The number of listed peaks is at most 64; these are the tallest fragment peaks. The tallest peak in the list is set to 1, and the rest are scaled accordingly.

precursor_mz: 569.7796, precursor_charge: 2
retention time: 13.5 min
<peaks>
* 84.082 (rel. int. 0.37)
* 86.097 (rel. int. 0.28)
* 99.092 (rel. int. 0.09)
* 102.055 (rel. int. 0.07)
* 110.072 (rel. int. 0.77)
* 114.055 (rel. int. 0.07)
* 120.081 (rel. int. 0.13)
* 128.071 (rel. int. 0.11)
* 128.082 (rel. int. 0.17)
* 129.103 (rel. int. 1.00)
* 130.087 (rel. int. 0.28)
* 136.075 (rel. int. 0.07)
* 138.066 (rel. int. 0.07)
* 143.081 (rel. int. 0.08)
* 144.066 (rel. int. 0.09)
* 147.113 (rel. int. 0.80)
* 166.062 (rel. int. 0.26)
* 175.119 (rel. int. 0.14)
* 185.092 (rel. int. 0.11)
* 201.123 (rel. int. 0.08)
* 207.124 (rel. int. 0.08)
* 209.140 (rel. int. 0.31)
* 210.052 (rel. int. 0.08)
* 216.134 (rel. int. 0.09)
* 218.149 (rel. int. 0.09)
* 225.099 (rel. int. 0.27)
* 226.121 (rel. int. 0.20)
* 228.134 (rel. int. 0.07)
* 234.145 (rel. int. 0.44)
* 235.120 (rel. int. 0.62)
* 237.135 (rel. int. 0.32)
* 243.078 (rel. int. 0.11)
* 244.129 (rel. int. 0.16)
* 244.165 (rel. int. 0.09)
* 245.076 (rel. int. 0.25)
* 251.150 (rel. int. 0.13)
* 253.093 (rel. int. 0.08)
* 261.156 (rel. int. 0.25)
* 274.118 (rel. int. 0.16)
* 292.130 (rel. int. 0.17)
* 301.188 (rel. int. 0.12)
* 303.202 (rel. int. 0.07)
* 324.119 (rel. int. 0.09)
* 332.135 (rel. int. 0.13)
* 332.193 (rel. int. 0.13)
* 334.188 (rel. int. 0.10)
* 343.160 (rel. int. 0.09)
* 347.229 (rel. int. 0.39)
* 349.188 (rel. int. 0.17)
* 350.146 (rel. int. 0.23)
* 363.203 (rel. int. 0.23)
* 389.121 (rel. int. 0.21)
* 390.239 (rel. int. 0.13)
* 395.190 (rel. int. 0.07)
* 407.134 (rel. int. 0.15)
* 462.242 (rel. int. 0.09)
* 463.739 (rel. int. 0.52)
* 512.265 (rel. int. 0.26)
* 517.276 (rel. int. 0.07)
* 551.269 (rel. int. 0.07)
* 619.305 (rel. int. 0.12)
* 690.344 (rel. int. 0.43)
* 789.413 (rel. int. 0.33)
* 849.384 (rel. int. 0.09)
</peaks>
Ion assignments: [(147.113, "y1 +K"), (261.156, "y2 +N"), (332.193, "y3 +A"), (619.305, "y6 +GTE"), (690.344, "y7 +A"), (789.413, "y8 +V"), (463.739, "y9 2+ +H"), (512.265, "y10 2+ +P"), (350.146, "b3 +DPH"), (129.103, "y1-H2O"), (130.087, "y1-NH3"), (244.129, "y2-NH3"), (332.135, "b3-H2O"), (185.092, "a2"), (228.134, "int. VAG"), (334.188, "int. PHV"), (84.082, "K-NH3 immonium"), (102.055, "E immonium"), (110.072, "H immonium")]
Peptide: DPHVAGTEANK
Probability: 99%
Lower-ranked matches: none found
PTMs: none
Chemical formula: C47H75N15O18
Theoretical neutral mass: 1137.5415 Da
Share of listed intensity explained: 46%
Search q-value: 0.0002
Observed mass: 1137.545 Da
Order not fixed by the main ion series: G6-E8

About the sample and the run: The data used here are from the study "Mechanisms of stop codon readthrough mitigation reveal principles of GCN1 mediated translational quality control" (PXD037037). Organisms in this study: Caenorhabditis elegans and Homo sapiens. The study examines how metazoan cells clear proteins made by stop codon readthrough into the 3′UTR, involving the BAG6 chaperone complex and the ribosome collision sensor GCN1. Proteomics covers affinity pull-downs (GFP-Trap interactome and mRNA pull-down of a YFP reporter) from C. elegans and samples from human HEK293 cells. The digest was prepared with trypsin. Instrument: Q Exactive HF; fragmentation: HCD.